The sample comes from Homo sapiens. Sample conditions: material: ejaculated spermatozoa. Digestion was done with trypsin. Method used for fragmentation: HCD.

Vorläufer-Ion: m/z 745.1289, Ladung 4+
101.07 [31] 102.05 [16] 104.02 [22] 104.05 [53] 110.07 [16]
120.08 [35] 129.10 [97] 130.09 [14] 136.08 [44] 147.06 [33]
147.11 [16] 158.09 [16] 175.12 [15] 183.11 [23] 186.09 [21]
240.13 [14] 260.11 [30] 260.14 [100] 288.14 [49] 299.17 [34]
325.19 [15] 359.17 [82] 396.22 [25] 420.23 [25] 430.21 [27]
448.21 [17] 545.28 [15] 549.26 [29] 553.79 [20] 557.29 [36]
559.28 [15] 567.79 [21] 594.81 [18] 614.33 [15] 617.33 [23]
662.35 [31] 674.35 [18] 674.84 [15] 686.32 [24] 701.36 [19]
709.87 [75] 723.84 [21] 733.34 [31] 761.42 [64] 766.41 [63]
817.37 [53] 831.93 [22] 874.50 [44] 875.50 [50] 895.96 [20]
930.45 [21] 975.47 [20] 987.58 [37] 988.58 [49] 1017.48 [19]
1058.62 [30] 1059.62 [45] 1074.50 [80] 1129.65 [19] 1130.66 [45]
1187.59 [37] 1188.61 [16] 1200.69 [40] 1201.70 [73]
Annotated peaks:
101.07,immonium Q
102.05,immonium E
104.05,immonium M
110.07,immonium H
129.10,b2²⁺
130.09,y1-NH3
136.08,immonium Y
147.11,y1
299.17,int(NAI)
420.23,y3
430.21,int(NAIM)
557.29,y4
559.28,b9-NH3²⁺
567.79,b9²⁺
617.33,b10²⁺
674.35,b11²⁺
686.32,y5
701.36,b12-NH3²⁺
709.87,b12²⁺
723.84,y12²⁺
766.41,b13²⁺
817.37,y6
831.93,b14²⁺
895.96,b15²⁺
930.45,y7
1017.48,y8
1074.50,y9
1187.59,y10
Suggested sequence: KKVEKDENYVNAIMQLGSIMEHC[Carbamidomethyl]IK
Reliability: almost certain
Formula: C128H213N35O40S3
Monoisotopic mass: 2976.4871 Da
Error: -0.2 ppm
Explained intensity: 44%
Bonds covered: 16 of 24
From protein: Dynein axonemal intermediate chain 2 (DNAI2, Q9GZS0)
Position in protein: 98-122
Protein's organism: Homo sapiens
Order not fixed by the main ion series: V3-Y9, C23-I24